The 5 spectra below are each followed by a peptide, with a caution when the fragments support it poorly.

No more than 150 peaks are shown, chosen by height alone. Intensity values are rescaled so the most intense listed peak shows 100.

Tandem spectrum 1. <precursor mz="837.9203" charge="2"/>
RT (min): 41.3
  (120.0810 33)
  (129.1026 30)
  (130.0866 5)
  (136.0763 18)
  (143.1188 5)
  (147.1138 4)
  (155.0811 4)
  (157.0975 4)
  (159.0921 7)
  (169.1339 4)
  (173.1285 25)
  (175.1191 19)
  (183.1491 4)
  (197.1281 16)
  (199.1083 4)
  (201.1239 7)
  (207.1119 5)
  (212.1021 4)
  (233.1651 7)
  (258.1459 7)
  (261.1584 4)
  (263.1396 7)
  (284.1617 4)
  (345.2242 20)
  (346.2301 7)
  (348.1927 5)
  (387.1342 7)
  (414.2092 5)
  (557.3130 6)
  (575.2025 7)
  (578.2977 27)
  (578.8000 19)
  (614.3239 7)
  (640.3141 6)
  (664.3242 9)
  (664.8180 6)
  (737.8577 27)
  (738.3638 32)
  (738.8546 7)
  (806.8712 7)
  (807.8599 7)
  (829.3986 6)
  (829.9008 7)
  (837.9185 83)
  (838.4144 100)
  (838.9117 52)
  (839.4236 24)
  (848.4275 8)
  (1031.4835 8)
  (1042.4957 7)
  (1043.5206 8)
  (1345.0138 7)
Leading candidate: SLFGDLH[Carbamidomethyl]AYGPDAVR - likely
Observed mass: 1673.826 Da
Annotation: y_1+ = 175.1191 | y_3+ = 345.2242 | y_6+ = 614.3239 | y_8+ = 848.4275 | y_9+ = 1042.4957 | y_10++ = 578.2977 | y_12++ = 664.3242 | y_13++ = 737.8577 | b_2+ = 201.1239 | b_3+ = 348.1927 | b_7++ = 414.2092 | a_2+ = 173.1285 | parent-NH3++ = 829.3986 | parent++ = 837.9185 | int. GP = 155.0811 | int. LF-CO = 233.1651 | int. LF = 261.1584 | imm. F = 120.0810 | imm. Y = 136.0763 | y_3+ 13C = 346.2301 | y_10++ 13C = 578.8000 | y_13++ 13C = 738.3638 | parent-NH3++ 13C = 829.9008 | parent++ 13C = 838.4144 | parent++ 13C2 = 838.9117

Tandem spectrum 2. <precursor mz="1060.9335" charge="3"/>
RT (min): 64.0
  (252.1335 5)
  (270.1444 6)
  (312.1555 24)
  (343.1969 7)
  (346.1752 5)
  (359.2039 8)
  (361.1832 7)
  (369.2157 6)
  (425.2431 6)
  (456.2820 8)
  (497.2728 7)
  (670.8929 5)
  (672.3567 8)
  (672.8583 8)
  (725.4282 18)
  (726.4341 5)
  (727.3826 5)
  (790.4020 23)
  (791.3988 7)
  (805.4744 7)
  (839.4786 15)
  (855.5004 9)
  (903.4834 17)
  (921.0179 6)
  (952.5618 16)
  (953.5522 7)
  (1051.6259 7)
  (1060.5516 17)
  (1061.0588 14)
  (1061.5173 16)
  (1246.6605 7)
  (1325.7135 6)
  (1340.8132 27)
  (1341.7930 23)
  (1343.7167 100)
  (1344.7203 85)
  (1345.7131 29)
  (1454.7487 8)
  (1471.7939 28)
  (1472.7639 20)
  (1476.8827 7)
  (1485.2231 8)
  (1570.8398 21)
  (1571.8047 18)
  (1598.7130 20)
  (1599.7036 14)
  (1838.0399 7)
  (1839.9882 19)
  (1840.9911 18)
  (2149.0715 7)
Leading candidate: KVDIKPFVIQ[Deamidated]GLPTAVQPTELLTQTVGER selected as M+2 - possible; else KVDIKPFVIQGLPTAVQPTELLTQTVGER selected as M+3 - unlikely; else KVDIKPFVIQGLPTAVQ[Deamidated]PTELLTQTVGER selected as M+2 - unlikely
A deamidated peptide is hard to tell from a heavier isotope of the unmodified one.
Observed mass: 3179.779 Da (M+2 peak)
Annotation for the first candidate: y_3+ = 361.1832 | y_7+ = 790.4020 | y_8+ = 903.4834 | y_11+ = 1246.6605 | y_12+ = 1343.7167 | y_12++ = 672.3567 | y_13+ = 1471.7939 | y_14+ = 1570.8398 | y_17+ = 1839.9882 | b_3+ = 343.1969 | b_4+ = 456.2820 | y_12-H2O+ = 1325.7135 | y_13-NH3+ = 1454.7487 | y_13-H2O++ = 727.3826 | int. PTA-H2O = 252.1335 | int. PTA = 270.1444 | int. PTAVQ = 497.2728 | y_12++ 13C = 672.8583 | y_7+ 13C = 791.3988 | y_12+ 13C = 1344.7203 | y_12+ 13C2 = 1345.7131 | y_17+ 13C = 1840.9911

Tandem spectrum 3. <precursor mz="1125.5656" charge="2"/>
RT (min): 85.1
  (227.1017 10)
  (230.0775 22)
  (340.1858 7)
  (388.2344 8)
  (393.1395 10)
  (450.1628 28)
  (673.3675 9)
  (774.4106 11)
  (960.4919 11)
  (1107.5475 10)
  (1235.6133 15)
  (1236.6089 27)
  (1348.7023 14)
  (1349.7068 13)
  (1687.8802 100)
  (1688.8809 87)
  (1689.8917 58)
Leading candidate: unassigned
Observed mass: 2249.117 Da

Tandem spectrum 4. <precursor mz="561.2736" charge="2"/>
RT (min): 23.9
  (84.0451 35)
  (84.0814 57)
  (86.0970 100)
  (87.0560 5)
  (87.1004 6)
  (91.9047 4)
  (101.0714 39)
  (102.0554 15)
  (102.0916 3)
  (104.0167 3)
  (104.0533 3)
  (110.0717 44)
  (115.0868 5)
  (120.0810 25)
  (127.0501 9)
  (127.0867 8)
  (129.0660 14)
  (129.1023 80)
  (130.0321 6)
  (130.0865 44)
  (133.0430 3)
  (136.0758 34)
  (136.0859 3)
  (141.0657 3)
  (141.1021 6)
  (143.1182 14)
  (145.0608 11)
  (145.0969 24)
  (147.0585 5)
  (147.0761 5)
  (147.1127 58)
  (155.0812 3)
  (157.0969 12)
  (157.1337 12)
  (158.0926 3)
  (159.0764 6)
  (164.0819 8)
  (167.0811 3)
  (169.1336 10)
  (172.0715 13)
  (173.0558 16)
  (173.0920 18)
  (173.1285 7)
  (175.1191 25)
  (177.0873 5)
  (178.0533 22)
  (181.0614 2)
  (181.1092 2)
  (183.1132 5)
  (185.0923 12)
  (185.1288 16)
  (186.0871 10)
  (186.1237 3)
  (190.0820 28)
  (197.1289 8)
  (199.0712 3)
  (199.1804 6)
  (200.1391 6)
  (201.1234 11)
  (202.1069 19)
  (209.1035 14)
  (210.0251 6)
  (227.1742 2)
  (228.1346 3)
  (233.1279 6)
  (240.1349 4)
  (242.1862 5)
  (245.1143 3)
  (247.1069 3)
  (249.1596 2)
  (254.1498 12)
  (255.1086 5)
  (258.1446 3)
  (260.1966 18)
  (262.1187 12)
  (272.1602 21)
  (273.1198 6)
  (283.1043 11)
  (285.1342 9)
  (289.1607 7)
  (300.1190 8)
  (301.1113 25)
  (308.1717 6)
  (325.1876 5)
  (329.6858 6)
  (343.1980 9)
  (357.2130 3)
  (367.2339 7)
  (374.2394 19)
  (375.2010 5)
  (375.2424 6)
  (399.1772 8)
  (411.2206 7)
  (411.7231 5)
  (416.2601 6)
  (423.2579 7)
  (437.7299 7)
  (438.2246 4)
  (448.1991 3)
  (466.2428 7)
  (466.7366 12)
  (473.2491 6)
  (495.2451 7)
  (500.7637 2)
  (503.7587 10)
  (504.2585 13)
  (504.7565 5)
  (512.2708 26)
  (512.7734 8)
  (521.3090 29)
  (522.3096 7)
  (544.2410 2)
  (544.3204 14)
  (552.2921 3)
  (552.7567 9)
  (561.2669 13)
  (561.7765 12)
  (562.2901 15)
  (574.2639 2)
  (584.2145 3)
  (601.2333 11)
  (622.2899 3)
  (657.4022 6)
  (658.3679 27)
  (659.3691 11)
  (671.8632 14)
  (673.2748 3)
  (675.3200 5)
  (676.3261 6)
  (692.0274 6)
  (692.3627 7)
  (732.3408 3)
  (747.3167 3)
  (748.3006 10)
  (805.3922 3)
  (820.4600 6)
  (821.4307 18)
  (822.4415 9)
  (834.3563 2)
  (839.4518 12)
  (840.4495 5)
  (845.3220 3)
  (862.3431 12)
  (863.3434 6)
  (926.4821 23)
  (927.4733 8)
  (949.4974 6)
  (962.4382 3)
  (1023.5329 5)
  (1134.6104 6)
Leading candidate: N[Deamidated]GQYHFNLK - confident
PTMs: deamidation on N1
Mass error: +2.2 ppm
Bonds covered: 8 of 8
Observed mass: 1120.533 Da
Annotation: y_1+ = 147.1127 | y_2+ = 260.1966 | y_3+ = 374.2394 | y_4+ = 521.3090 | y_5+ = 658.3679 | y_5++ = 329.6858 | y_6+ = 821.4307 | y_6++ = 411.2206 | y_7+ = 949.4974 | y_8++ = 503.7587 | b_2+ = 173.0558 | b_3+ = 301.1113 | b_5+ = 601.2333 | b_6+ = 748.3006 | b_7+ = 862.3431 | y_1-H2O+ = 129.1023 | y_1-NH3+ = 130.0865 | y_2-H2O+ = 242.1862 | y_3-NH3+ = 357.2130 | y_7-NH3++ = 466.7366 | y_8-NH3++ = 495.2451 | b_3-H2O+ = 283.1043 | b_5-NH3+ = 584.2145 | b_7-NH3+ = 845.3220 | a_2+ = 145.0608 | a_3+ = 273.1198 | a_7+ = 834.3563 | parent-NH3++ = 552.7567 | int. FNL = 375.2010 | int. HFN = 399.1772 | int. YHF = 448.1991 | imm. Q-NH3 = 84.0451 | imm. K-NH3 = 84.0814 | imm. L/I = 86.0970 | imm. N = 87.0560 | imm. Q = 101.0714 | imm. H = 110.0717 | imm. F = 120.0810 | imm. Y = 136.0758 | imm. L/I 13C = 87.1004 | y_3+ 13C = 375.2424 | y_6++ 13C = 411.7231 | y_4+ 13C = 522.3096 | y_5+ 13C = 659.3691 | y_6+ 13C = 822.4415 | b_7+ 13C = 863.3434

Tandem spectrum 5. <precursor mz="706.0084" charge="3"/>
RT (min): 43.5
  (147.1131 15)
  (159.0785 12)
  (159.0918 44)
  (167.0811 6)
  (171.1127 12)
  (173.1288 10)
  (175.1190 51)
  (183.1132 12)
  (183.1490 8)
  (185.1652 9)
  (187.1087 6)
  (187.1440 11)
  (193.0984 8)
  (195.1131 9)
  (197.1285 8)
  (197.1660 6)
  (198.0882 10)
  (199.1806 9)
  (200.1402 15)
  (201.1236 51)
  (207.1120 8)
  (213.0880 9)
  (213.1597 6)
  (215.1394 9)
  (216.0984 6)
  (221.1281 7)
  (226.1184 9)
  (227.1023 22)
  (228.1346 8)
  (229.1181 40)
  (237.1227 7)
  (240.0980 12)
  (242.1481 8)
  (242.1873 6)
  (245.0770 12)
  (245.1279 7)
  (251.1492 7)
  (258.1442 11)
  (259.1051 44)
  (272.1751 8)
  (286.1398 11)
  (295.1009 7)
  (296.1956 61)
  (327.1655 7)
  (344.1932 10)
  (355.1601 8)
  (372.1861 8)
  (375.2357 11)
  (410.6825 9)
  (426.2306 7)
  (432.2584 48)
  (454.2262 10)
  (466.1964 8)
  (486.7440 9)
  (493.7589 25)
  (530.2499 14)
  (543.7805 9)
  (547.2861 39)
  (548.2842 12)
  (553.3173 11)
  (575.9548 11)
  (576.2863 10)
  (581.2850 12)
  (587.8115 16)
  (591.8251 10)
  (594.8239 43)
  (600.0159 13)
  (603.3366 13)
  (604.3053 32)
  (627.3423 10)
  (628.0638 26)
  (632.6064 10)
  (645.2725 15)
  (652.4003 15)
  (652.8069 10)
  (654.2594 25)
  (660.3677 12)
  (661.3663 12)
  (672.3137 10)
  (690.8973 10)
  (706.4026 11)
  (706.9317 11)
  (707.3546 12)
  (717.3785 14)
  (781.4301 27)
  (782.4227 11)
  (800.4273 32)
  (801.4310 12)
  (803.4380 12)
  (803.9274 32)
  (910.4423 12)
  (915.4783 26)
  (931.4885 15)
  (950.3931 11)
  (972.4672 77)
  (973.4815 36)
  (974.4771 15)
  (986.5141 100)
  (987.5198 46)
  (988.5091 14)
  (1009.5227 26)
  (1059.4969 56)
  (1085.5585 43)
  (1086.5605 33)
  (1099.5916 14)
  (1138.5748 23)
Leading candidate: VEVETPEENTGD[Carbamidomethyl]VIGDLSR - unlikely; else VEVETPEENTGDVIGD[Carbamidomethyl]LSR - unlikely
Too few site-determining ions to place the modification firmly.
Observed mass: 2115.003 Da
Annotation for the first candidate: y_1+ = 175.1190 | y_3+ = 375.2357 | y_5+ = 547.2861 | y_6+ = 660.3677 | y_8+ = 931.4885 | y_9+ = 988.5091 | b_2+ = 229.1181 | y_2-NH3+ = 245.1279 | y_4-NH3++ = 237.1227 | a_2+ = 201.1236 | y_5+ 13C = 548.2842

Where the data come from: Protease used: trypsin. The instrument in this experiment was Q Exactive HF; ions were fragmented by HCD.